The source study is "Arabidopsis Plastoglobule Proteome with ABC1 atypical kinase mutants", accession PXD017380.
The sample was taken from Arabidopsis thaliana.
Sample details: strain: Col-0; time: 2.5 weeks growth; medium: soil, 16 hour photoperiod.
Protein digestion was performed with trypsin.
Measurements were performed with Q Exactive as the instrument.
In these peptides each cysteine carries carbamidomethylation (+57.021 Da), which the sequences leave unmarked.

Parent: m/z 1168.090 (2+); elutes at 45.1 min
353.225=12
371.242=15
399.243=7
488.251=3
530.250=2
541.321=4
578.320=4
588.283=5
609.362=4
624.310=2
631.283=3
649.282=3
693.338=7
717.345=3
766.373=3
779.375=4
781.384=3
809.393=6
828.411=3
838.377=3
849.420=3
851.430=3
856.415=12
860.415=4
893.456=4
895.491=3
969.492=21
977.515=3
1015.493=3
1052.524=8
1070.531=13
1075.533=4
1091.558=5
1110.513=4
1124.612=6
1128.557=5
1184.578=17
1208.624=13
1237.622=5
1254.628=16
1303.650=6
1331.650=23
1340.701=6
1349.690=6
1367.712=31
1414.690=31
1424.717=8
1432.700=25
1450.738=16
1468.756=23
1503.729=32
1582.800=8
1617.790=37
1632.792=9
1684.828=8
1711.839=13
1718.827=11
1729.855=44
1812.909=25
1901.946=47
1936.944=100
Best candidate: ELGVPIVMHDYLTGGFTANTSL (fairly confident, 90%)
Modifications: none; Molecular formula: C105H163N25O33S; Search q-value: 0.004; Measured neutral mass: 2334.165 Da; Order not shown by the fragments: E1-V4, P5-I6, V7-D10, T17-A18, N19-L22
Identified fragments:
- 609.362: b6
- 693.338: int(PIVMHD)
- 849.420: y9-H2O
- 856.415: b16-H2O²⁺
- 1091.558: b10
- 1254.628: b11
- 1349.690: b12-H2O
- 1367.712: b12
- 1450.738: b13-H2O
- 1468.756: b13
- 1582.800: b15
- 1711.839: b16-H2O
- 1729.855: b16
- 1812.909: b17-H2O
- 1901.946: b18
- 1936.944: y18